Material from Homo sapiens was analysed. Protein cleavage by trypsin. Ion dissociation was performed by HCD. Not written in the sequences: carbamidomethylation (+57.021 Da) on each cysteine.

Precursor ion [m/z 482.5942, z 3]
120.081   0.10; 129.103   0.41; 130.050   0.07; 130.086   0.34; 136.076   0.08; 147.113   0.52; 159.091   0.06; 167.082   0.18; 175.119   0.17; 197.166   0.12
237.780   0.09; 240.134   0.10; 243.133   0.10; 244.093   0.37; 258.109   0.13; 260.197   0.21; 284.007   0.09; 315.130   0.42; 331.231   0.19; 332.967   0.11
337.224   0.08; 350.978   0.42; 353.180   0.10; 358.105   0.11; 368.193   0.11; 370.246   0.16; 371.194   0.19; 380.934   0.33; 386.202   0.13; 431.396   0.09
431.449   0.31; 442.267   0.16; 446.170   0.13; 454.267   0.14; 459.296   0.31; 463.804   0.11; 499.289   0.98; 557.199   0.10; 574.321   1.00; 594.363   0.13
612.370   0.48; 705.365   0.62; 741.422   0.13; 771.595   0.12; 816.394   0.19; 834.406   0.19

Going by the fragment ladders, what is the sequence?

A neutral mass of 1444.761 Da follows from the precursor at m/z 482.5942 with charge 3+.

Starting from water plus a proton (19.018), the y series reads from the C-terminus:
y1 147.113: +128.095 = K
y2 260.197: +113.084 = L/I
y3 331.231: +71.034 = A
y4 459.296: +128.065 = Q
y5 574.321: +115.025 = D
y6 705.365: +131.044 = M
y7 834.406: +129.041 = E
Last y ion to MH+: 611.36 = an unread stretch

Stepping through the b ions from the N-terminus, beginning from a proton (1.007):
b? 386.202: +385.195 = an unread stretch
b? 499.289: +113.087 = L/I
b? 612.370: +113.081 = L/I
b? 741.422: +129.052 = E

Reading, N- to C-terminus: [385.195]LLEMDQALK (unresolved stretches are given as masses). L is written for L/I.

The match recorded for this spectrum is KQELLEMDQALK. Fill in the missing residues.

- KQE: calculated 385.196, observed 385.195
The whole peptide comes to 1444.760 Da, against 1444.761 measured.

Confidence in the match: high, 99%
Fragment assignments: 129.103 -> y1-H2O | 130.086 -> y1-NH3 | 147.113 -> y1 | 240.134 -> b2-NH3 | 243.133 -> int(EL) | 244.093 -> int(DQ) | 258.109 -> int(QE) | 260.197 -> y2 | 315.130 -> int(DQA) | 331.231 -> y3 | 353.180 -> y6^2 | 368.193 -> b3-H2O | 371.194 -> int(QEL) | 386.202 -> b3 | 442.267 -> y4-NH3 | 446.170 -> int(MDQA) | 459.296 -> y4 | 499.289 -> b4 | 574.321 -> y5 | 594.363 -> b5-H2O | 612.370 -> b5 | 705.365 -> y6 | 741.422 -> b6 | 816.394 -> y7-H2O | 834.406 -> y7